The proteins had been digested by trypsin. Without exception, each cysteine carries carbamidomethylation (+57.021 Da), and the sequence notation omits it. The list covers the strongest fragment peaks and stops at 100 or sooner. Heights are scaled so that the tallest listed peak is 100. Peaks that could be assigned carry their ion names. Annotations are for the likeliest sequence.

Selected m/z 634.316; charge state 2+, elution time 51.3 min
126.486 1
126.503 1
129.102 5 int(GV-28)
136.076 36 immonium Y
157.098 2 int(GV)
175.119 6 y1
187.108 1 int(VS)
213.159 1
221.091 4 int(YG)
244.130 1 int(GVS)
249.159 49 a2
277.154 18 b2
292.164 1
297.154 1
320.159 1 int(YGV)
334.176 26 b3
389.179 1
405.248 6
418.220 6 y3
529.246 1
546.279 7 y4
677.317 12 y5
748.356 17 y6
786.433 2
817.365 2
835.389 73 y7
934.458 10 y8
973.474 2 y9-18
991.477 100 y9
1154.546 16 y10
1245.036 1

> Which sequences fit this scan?
* IYGVSAMQGWR [0.99]

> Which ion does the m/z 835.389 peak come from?
Ion: y7. m/z: 835.389. Corresponds to the last 7 residues (SAMQGWR), charge 1+.

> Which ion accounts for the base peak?
m/z 991.477 corresponds to y9, i.e. the last 9 residues (GVSAMQGWR), charge 1+.

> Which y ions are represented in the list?
y1, y3, y4, y5, y6, y7, y8, y9 and y10.